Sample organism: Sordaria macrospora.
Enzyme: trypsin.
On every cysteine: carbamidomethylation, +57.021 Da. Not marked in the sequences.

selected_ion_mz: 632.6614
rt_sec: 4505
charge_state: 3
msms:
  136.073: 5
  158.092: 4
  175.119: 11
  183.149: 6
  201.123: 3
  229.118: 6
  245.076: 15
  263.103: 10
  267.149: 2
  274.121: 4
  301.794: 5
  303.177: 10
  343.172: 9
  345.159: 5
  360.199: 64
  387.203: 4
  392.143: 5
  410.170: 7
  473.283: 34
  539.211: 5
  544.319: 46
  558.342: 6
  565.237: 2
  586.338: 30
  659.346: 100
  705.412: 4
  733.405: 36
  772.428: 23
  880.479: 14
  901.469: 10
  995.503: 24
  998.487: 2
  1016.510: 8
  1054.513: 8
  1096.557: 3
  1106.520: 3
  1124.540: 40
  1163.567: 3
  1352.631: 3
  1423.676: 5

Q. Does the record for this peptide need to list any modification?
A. No modifications to list.

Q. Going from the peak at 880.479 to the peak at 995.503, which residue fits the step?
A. The gap comes to 115.024. The residue that fits is aspartate (D), residue mass 115.027.

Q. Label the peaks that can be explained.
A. 175.12: y1+; 303.18: y3+; 360.20: y4+; 473.28: y5+; 544.32: y6+; 659.35: y7+; 772.43: y8+; 901.47: y9+; 1016.51: y10+; 1163.57: y11+; 586.34: b5+; 733.41: b6+; 880.48: b7+; 995.50: b8+; 1124.54: b9+; 1423.68: b12+; 158.09: y1-NH3+; 343.17: y4-NH3+; 998.49: y10-H2O+; 1106.52: b9-H2O+; 558.34: a5+; 705.41: a6+; 201.12: internal ID-CO; 229.12: internal ID; 245.08: internal DE; 263.10: internal FD; 274.12: internal CI; 345.16: internal ACI; 387.20: internal CII; 392.14: internal FDE; 410.17: internal FFD; 539.21: internal FFDE

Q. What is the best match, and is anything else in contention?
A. KACIIFFDEIDAIGGAR
Confidence: secure, 99%

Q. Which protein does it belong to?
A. 26S proteasome regulatory subunit 7 homolog (SMACR_00604, A0A8S8ZNW1), residues 274 to 290.

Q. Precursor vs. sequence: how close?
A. theoretical_mz=632.6610; error=+0.7 ppm.